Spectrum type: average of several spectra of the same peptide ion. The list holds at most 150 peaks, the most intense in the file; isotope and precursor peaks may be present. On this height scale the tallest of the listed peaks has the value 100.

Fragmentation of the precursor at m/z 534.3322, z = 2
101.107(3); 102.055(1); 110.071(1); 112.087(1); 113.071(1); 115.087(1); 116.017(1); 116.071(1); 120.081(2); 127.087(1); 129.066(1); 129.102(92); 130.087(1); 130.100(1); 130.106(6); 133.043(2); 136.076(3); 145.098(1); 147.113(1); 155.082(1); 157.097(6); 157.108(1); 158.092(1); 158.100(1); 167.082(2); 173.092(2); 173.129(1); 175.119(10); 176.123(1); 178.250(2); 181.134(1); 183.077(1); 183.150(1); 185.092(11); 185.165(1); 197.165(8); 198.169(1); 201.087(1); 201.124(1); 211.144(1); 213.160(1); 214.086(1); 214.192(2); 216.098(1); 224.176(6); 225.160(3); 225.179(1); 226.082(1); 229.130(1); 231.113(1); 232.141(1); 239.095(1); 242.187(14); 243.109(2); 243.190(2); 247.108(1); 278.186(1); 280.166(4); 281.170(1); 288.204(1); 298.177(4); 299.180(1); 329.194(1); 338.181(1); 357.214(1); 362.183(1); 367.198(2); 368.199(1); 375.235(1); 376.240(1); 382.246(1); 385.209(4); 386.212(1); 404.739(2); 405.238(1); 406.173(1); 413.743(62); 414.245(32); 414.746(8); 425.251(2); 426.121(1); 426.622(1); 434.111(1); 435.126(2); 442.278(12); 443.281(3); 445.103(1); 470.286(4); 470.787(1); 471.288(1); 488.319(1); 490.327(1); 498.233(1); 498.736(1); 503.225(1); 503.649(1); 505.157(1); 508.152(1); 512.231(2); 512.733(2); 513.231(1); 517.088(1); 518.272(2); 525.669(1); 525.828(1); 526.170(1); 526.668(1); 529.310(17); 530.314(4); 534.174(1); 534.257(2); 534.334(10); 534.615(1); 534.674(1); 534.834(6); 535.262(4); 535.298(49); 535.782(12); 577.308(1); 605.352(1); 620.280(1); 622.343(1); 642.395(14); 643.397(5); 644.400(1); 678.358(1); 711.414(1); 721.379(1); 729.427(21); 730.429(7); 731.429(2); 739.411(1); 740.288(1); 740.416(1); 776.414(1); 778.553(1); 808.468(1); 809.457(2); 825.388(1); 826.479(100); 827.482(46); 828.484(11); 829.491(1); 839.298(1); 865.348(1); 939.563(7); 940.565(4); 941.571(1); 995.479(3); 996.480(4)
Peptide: KLPSLSPVAR (99%)
Elemental formula: C48H86N14O13
Theoretical neutral mass: 1066.6499 Da
Explained intensity: 65%
Bond coverage: 7 of 9
Order taken from the database: P7-A9
Peak labels:
- y1, 175.12
- y4, 442.28
- y5, 529.31
- y6, 642.40
- y7, 729.43
- y8, 826.48
- y8^2, 413.74
- y9, 939.56
- y9^2, 470.29
- b2, 242.19
- y1-H2O, 157.11
- y1-NH3, 158.09
- y2-NH3, 229.13
- y4-NH3, 425.25
- y7-H2O, 711.41
- y8-H2O, 808.47
- y8-NH3, 809.46
- y8-H2O^2, 404.74
- b2-H2O, 224.18
- b2-NH3, 225.16
- a1, 101.11
- a2, 214.19
- parent^2, 534.33
- internal PS-CO, 157.10
- internal PS-H2O, 167.08
- internal SL-CO, 173.13
- internal LP-CO, 183.15
- internal PS, 185.09
- internal SL, 201.12
- internal LP, 211.14
- internal LPS-H2O, 280.17
- internal LPS, 298.18
- internal PSLS, 385.21
- immonium R-NH3, 112.09
- internal PS-CO 13C, 158.10
- y1 13C, 176.12
- b2-H2O 13C, 225.18
- b2 13C, 243.19
- internal LPS-H2O 13C, 281.17
- internal LPS 13C, 299.18
- internal PSLS 13C, 386.21
- y8-H2O^2 13C, 405.24
- y8^2 13C, 414.25
- y8^2 13C2, 414.75
- y4 13C, 443.28
- y9^2 13C, 470.79
- y9^2 13C2, 471.29
- y5 13C, 530.31
- parent^2 13C, 534.83
- y6 13C, 643.40
- y6 13C2, 644.40
- y7 13C, 730.43
- y7 13C2, 731.43
- y8 13C, 827.48
- y8 13C2, 828.48
- y8 13C3, 829.49
- y9 13C, 940.57
- y9 13C2, 941.57

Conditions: Organism: Homo sapiens. Peptides were fragmented with HCD.